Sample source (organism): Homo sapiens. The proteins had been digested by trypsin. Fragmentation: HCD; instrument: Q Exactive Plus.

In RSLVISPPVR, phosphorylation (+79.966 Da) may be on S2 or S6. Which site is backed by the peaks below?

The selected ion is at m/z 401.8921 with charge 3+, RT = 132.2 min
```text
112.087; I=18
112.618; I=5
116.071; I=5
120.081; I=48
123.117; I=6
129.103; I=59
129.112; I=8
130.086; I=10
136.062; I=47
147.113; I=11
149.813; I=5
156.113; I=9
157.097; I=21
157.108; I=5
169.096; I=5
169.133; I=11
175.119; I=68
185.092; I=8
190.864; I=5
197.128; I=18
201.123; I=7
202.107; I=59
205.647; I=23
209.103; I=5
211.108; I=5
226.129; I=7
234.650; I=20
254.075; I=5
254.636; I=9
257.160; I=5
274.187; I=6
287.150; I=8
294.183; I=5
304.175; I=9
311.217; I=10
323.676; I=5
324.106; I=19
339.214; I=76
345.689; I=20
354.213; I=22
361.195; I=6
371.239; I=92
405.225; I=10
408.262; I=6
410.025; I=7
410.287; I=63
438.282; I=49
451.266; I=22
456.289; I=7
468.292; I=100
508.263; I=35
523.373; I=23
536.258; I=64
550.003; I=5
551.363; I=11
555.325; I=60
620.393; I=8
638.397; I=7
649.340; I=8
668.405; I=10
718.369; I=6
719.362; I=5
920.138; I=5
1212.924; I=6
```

The modified residue is S2: RS[+79.9663]LVISPPVR. There is a fit between b(2) at 324.106, b(4) at 536.258 and y(5) at 555.325 and S2, and none between b(2) at 324.106, b(4) at 536.258 and y(5) at 555.325 and S6.

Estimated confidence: 99%
Ions assigned: 112.09 -> imm. R-NH3 | 129.11 -> a(1) | 157.10 -> int. SP-CO | 157.11 -> y(1)-H2O | 169.13 -> int. PV-CO | 175.12 -> y(1) | 185.09 -> int. SP | 197.13 -> int. PV | 201.12 -> int. IS | 226.13 -> b(2)-H3PO4 | 234.65 -> y(4)++ | 257.16 -> y(2)-NH3 | 274.19 -> y(2) | 294.18 -> int. PPV | 324.11 -> b(2) | 339.21 -> b(3)-H3PO4 | 354.21 -> y(3)-NH3 | 371.24 -> y(3) | 438.28 -> b(4)-H3PO4 | 451.27 -> y(4)-NH3 | 468.29 -> y(4) | 508.26 -> a(4) | 536.26 -> b(4) | 551.36 -> b(5)-H3PO4 | 555.33 -> y(5) | 638.40 -> b(6)-H3PO4 | 649.34 -> b(5) | 668.41 -> y(6) | 718.37 -> b(6)-H2O